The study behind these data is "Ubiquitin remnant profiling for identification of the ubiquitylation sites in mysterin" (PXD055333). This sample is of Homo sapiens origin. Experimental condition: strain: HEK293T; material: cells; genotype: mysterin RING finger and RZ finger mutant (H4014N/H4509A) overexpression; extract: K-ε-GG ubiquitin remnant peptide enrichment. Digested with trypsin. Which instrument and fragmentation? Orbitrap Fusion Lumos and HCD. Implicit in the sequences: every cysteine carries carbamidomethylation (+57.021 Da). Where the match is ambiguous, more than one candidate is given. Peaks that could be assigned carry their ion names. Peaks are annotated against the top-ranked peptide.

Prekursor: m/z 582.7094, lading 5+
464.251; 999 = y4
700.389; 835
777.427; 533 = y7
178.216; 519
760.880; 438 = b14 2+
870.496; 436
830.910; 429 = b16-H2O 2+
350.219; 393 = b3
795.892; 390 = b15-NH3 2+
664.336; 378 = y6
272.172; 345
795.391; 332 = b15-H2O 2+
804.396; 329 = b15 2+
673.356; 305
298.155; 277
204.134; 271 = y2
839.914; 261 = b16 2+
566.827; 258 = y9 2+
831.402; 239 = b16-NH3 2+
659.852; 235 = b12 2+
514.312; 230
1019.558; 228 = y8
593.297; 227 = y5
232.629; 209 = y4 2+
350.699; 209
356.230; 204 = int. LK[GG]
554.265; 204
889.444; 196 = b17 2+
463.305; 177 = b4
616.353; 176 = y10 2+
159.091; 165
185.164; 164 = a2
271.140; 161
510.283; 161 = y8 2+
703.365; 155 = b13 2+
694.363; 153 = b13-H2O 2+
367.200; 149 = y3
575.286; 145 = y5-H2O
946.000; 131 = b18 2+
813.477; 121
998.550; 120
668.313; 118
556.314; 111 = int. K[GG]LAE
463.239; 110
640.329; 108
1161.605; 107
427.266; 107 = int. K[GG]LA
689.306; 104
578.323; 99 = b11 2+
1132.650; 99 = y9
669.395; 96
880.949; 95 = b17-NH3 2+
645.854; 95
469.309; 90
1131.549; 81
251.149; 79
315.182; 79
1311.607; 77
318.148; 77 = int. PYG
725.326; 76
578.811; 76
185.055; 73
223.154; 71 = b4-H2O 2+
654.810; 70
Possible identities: {"VIHLSNLPHSGYSDSAVLK[GG]LAEPYGK": "99%"}
Modified residues: a diglycine remnant of ubiquitin on K19
Formula: C131H205N35O40
Theoretical neutral mass: 2908.5083 Da
Precursor mass error: +0.8 ppm
Cleavages seen: 16 of 25
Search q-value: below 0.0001
Protein match: Matrin-3 (MATR3, P43243)
Residues: 497-522
Protein's organism: Homo sapiens
Observed mass: 2908.511 Da
Stretches of unproven order: V1-H3, S5-G11, G25-K26